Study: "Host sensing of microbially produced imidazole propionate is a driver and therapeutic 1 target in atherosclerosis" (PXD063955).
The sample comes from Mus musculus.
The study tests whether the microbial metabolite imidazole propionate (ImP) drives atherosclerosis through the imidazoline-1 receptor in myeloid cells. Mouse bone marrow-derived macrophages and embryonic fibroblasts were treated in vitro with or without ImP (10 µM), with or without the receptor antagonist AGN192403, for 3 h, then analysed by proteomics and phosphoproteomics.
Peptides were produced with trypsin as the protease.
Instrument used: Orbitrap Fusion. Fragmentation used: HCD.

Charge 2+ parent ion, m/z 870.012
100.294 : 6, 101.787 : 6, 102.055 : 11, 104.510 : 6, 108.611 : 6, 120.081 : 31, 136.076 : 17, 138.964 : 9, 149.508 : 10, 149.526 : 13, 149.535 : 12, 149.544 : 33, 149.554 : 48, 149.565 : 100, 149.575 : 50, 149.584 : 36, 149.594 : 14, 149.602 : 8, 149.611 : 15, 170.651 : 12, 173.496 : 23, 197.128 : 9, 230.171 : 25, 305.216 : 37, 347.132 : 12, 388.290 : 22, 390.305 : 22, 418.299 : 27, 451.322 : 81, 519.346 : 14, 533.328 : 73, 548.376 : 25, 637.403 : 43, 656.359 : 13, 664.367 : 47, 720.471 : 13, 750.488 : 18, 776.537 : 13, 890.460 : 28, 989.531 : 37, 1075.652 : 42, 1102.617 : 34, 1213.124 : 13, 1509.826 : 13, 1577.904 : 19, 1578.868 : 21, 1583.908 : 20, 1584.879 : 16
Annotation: 451.322 y1 +K(+304.21), 637.403 y2 +W, 750.488 y3 +L, 1075.652 y6 +PEV, 418.299 b1 +(+304.21)-L, 533.328 b2 +D, 664.367 b3 +M, 890.460 b5 +PE, 989.531 b6 +V, 1102.617 b7 +L, 390.305 a1, 102.055 imm E, 305.216 tag ion
Putative peptide: (+304.21)-LDMPEVLWK(+304.21)
Confidence in the match: confident
Formula: C69[13C]14H133N13[15N]4O20S
Calculated monoisotopic mass: 1737.9985 Da
Matched intensity: 42%
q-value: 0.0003
Source protein: Crooked neck-like protein 1 (Crnkl1, P63154)
Protein positions: 511-519
Neutral mass: 1738.009 Da
Stretches of unproven order: P4-E5